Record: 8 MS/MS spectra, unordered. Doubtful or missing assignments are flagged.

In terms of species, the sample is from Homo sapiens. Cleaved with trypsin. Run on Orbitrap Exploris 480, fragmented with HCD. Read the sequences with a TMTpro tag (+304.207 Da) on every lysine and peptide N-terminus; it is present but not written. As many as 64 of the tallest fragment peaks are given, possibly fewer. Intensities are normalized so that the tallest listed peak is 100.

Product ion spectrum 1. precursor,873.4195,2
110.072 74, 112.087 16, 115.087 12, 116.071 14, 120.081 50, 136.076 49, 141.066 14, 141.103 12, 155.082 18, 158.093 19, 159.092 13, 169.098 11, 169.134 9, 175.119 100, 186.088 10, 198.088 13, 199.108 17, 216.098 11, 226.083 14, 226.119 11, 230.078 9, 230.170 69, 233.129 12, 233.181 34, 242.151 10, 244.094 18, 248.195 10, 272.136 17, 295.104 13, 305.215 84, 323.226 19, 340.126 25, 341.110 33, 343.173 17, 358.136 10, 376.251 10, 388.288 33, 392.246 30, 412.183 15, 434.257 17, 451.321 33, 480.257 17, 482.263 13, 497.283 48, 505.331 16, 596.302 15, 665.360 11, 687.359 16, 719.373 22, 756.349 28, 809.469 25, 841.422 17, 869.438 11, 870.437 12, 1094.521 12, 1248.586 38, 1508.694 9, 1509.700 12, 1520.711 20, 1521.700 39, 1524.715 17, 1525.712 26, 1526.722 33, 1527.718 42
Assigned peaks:
- 112.09: Imm-R-17
- 120.08: Imm-F
- 158.09: y1-17
- 175.12: y1
- 272.14: y2-17
- 305.22: tag ion
- 434.26: b1
- 687.36: y6-64
- 719.37: b4
- 841.42: precursor-64^2+
- 1248.59: y11-64
Possible identities: {"EGPMFEAM(ox)IMNR": "leaning", "EGPMFEAMIM(ox)NR": "doubtful"}
The fragments leave the site open.
Organism: Homo sapiens

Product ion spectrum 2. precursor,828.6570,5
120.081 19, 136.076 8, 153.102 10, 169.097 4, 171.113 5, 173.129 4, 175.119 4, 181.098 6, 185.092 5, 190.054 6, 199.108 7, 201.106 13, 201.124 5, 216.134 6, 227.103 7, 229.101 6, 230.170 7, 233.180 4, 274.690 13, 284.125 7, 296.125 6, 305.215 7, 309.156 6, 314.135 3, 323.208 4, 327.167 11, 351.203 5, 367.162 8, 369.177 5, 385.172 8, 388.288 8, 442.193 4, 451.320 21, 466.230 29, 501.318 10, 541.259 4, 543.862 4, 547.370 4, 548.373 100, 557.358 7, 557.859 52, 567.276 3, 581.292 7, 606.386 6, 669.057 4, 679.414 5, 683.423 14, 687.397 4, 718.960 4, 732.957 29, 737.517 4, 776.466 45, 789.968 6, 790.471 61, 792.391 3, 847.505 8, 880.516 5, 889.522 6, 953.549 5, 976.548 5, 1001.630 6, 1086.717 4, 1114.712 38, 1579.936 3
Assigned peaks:
- 136.08: Imm-Y
- 169.10: internal AP
- 171.11: internal PT-28
- 173.13: internal SL-28
- 181.10: internal PT-18
- 185.09: internal SP
- 199.11: internal PT
- 201.11: internal PM-28
- 201.12: internal SL
- 227.10: internal PE
- 229.10: internal PM
- 274.69: y2^2+
- 284.13: internal PEG
- 296.13: internal DPT-18
- 305.22: tag ion
- 309.16: internal PTQ-18
- 314.14: internal DPT
- 327.17: internal PTQ
- 351.20: internal PPGV
- 369.18: internal PGVD
- 385.17: internal PEGT
- 442.19: internal DPTQ
- 451.32: y1
- 466.23: internal PPGVD
- 501.32: b3^2+
- 548.37: y2
- 557.86: b4^2+
- 567.28: internal PGVDPT
- 606.39: b5^2+
- 679.41: y3
- 683.42: b7^2+
- 732.96: b8^2+
- 737.52: b1
- 776.47: y4
- 790.47: b9^2+
- 847.51: y5
- 880.52: b11-18^2+
- 889.52: b11^2+
- 953.55: b12^2+
- 976.55: y6
- 1001.63: b3
- 1086.72: a4
- 1114.71: b4
- 1579.94: b9
Possible identities: {"KYTLPPGVDPTQVSSSLSPEGTLTVEAPMPK": "confident"}
Share of listed intensity explained: 83%
Organism: Homo sapiens
Stretches of unproven order: Y2-T3, P6-G7, P10-T11, V13-V25

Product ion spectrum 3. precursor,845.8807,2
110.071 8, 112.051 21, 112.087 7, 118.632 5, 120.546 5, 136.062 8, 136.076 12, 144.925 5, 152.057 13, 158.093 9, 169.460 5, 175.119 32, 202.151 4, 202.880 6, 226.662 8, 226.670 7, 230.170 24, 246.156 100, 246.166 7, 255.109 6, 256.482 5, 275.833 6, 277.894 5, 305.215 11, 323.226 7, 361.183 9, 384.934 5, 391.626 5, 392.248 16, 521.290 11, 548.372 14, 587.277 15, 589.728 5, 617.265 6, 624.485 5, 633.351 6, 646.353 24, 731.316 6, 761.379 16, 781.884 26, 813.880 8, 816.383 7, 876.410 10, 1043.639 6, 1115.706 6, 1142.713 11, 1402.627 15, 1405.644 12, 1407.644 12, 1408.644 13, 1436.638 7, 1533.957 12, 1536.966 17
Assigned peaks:
- 112.09: Imm-R-17
- 158.09: y1-17
- 175.12: y1
- 246.16: y2
- 305.22: tag ion
- 361.18: y3
- 392.25: b1
- 521.29: b2
- 646.35: y6
- 761.38: y7
- 813.88: precursor-64^2+
- 876.41: y8
Possible identities: {"SEM(ox)M(ox)DDLATDAR": "confident"}
Share of listed intensity explained: 40%
Organism: Homo sapiens
Stretches of unproven order: L7-T9

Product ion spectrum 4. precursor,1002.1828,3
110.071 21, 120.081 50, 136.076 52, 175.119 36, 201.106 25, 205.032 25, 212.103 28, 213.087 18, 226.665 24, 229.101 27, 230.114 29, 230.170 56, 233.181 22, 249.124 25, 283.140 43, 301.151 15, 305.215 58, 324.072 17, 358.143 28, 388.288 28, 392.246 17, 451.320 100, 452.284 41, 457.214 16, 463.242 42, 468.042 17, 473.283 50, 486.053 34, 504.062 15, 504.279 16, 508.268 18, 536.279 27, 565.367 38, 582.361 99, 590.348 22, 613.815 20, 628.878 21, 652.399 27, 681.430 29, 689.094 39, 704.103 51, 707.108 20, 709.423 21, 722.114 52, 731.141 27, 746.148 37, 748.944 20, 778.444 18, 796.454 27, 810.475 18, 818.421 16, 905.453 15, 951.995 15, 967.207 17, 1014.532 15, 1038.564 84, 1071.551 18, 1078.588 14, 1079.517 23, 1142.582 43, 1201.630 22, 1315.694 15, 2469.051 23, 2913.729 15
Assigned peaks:
- 120.08: Imm-F
- 136.08: Imm-Y
- 212.10: internal GAT-18
- 230.11: internal GAT
- 283.14: internal TAQ-18
- 301.15: internal TAQ
- 305.22: tag ion
- 358.14: internal PME
- 451.32: y1
- 452.28: b1
- 457.21: internal PMEV
- 565.37: b2
- 582.36: y2
- 652.40: b3
- 681.43: y3
- 709.42: b4
- 778.44: b5-18
- 796.45: b5
- 810.48: y4
- 1014.53: b7
- 1038.56: y6
- 1071.55: b8
- 1078.59: b9-64
- 1142.58: b9
- 1201.63: y7
Possible identities: {"FISGSM(ox)AGATAQTFIYPMEVMK": "confident"}
Share of listed intensity explained: 48%
Organism: Homo sapiens
Stretches of unproven order: M6-A7, T10-I15, P17-M18

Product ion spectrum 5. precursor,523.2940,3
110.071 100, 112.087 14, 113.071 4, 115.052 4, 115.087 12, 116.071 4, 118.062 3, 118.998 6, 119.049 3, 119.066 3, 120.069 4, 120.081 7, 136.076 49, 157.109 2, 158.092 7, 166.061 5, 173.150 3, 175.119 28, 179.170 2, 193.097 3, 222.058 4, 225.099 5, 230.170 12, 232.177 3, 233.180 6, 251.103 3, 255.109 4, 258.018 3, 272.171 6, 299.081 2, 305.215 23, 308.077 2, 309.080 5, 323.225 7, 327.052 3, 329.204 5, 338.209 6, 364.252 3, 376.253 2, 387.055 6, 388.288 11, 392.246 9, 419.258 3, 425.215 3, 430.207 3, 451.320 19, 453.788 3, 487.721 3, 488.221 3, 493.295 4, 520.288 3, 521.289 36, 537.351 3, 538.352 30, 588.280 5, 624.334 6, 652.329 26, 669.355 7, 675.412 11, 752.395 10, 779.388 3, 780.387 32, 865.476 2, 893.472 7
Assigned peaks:
- 110.07: Imm-H
- 225.10: internal HS
- 305.22: tag ion
- 329.20: y3-18^2+
- 338.21: y3^2+
- 364.25: a1
- 392.25: b1
- 451.32: y1
- 493.30: a2
- 521.29: b2
- 538.35: y2
- 624.33: a3
- 652.33: b3
- 675.41: y3
- 752.40: a4
- 780.39: b4
- 865.48: a5
- 893.47: b5
Possible identities: {"SEMQIHSK": "confident"}
Share of listed intensity explained: 55%
Stretches of unproven order: none

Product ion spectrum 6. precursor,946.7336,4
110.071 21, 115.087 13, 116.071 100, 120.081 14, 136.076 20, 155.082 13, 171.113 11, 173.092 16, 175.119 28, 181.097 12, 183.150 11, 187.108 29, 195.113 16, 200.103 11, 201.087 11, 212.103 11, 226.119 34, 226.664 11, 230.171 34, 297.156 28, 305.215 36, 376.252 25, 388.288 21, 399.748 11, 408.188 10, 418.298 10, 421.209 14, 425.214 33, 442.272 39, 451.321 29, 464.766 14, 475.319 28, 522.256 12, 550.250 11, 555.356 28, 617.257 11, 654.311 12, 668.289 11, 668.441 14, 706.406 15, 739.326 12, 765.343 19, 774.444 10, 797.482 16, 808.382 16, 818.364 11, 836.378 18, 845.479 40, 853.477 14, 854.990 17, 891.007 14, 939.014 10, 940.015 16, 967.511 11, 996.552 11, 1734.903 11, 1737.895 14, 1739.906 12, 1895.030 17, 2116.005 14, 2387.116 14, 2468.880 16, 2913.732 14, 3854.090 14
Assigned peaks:
- 110.07: Imm-H
- 116.07: y1
- 120.08: Imm-F
- 187.11: y2
- 297.16: internal QAP
- 305.22: tag ion
- 421.21: internal PPPE
- 425.21: internal QAPQ
- 442.27: b1
- 464.77: b5^2+
- 550.25: internal PPPEE
- 555.36: b2
- 668.29: internal PPEESQ
- 668.44: b3
- 706.41: internal SKAD
- 797.48: b4
- 854.99: b9^2+
- 939.01: b11-18^2+
- 996.55: b12^2+
- 1734.90: b27^2+
- 1895.03: b11
Possible identities: {"HILEMNFSKADPPPEESQAPQAQTAAAEAP": "fairly confident"}
Share of listed intensity explained: 41%
Organism: Homo sapiens
Stretches of unproven order: N6-K9, A10-D11, P13-A27

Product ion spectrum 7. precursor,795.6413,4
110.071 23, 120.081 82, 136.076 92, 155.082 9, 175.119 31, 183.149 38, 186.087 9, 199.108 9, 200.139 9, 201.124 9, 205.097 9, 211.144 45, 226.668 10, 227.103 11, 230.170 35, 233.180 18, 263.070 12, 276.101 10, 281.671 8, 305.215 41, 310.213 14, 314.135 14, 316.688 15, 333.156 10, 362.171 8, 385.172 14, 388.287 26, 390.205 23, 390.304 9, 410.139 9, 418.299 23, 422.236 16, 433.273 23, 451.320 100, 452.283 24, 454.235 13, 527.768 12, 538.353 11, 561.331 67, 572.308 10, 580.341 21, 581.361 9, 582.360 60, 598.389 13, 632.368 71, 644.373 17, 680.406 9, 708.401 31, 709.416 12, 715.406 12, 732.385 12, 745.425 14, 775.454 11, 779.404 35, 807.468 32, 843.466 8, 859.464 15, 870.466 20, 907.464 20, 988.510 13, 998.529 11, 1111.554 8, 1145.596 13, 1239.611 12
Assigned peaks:
- 120.08: Imm-F
- 136.08: Imm-Y
- 183.15: internal PL-28
- 186.09: internal GQ
- 205.10: internal FG
- 211.14: internal PL
- 263.07: internal DM(ox)
- 276.10: internal M(ox)Q
- 305.22: tag ion
- 310.21: internal PLV
- 333.16: internal QFG
- 362.17: internal VFD
- 410.14: internal FDM(ox)
- 433.27: b2
- 451.32: y1
- 561.33: b3
- 572.31: internal PLVFD
- 582.36: y2
- 632.37: b4
- 715.41: b5-64
- 745.43: y3
- 779.40: b5
- 843.47: b6-64
- 859.46: y4
- 907.46: b6
- 988.51: y5
- 1111.55: b8
- 1239.61: b9
Possible identities: {"GAQAM(ox)QFGQPLVFDM(ox)AYENYMK": "confident"}
Share of listed intensity explained: 59%
Organism: Homo sapiens
Stretches of unproven order: G1-A2, F7-G8, P10-Y17

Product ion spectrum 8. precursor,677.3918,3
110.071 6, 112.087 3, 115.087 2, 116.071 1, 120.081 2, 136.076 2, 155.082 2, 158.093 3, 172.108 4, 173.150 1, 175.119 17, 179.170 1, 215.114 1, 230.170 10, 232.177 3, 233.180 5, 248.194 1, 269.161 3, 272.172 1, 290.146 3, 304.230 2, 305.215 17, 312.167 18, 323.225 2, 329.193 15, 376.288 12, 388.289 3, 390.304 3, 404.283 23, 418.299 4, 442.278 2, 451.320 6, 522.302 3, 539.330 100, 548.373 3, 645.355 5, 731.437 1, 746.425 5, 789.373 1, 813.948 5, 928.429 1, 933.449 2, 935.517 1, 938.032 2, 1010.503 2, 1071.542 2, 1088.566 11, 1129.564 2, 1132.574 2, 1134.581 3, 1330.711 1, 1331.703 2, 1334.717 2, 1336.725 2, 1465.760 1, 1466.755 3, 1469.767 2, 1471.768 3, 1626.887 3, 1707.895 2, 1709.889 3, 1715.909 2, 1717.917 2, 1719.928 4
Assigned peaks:
- 112.09: Imm-R-17
- 155.08: internal PG
- 158.09: y1-17
- 175.12: y1
- 215.11: y2-17
- 305.22: tag ion
- 312.17: y3-17
- 329.19: y3
- 376.29: a1
- 404.28: b1
- 442.28: y4
- 522.30: y5-17
- 539.33: y5
- 731.44: internal PSKN
- 746.43: b8^2+
- 813.95: y12^2+
- 1010.50: y9
- 1626.89: y12
Possible identities: {"VPSKNQNDPLPGR": "confident"}
Share of listed intensity explained: 64%
Organism: Homo sapiens
Stretches of unproven order: P2-K4, N5-D8, P11-G12